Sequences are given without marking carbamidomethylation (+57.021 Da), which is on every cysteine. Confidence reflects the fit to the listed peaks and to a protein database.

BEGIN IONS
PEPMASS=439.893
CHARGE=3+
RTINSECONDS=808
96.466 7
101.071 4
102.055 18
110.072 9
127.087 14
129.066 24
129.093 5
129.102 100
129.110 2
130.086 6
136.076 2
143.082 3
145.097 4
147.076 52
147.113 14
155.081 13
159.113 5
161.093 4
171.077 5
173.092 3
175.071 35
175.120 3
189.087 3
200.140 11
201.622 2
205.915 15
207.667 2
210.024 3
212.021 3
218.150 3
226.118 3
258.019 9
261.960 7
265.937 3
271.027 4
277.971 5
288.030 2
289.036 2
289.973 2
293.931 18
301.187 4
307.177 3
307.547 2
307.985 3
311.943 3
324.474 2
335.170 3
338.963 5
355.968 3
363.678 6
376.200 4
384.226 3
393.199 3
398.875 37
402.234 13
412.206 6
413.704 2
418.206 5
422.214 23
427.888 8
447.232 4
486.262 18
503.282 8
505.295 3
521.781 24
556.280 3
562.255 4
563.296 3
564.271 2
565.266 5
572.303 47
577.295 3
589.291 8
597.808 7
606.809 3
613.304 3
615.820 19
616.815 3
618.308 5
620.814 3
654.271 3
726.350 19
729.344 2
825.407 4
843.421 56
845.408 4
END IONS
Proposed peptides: {"SSTAKPQDTPSAK": 0.99}
Mods: none; Elemental formula: C54H92N16O22; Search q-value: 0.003; Neutral mass: 1316.657 Da; Cleavage: one end was not made by the enzyme; Order not fixed by the main ion series: P10-S11
Explained peaks: Imm-Q (101.071); y1-H2O (129.102); y1-NH3 (130.086); TA-CO internal (145.097); a2 (147.076); y1 (147.113); TA-H2O internal (155.081); ST-CO internal (161.093); ST-H2O internal (171.077); TA internal (173.092); b2 (175.071); ST internal (189.087); y2-H2O (200.140); y4++ (201.622); y2 (218.150); PQ internal (226.118); TAK internal (301.187); y4-H2O (384.226); y4 (402.234); y8-NH3++ (413.704); y8++ (422.214); y9++ (486.262); y5 (503.282); y10++ (521.781); y11-H2O++ (563.296); b6 (572.303); y12-H2O++ (606.809); y12++ (615.820); y6 (618.308); y7-NH3 (729.344); y8-H2O (825.407); y8 (843.421)

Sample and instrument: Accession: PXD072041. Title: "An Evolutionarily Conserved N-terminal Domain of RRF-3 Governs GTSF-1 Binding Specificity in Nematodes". The study covers Caenorhabditis briggsae and Pristionchus pacificus. Recorded for this sample: material: whole animals (gravid adults); genotype: wild type; treatment: IgG control (rabbit IgG); time: adult; extract: immunoprecipitation. Digestion protease: trypsin. Instrument: Q Exactive Plus; fragmentation: HCD.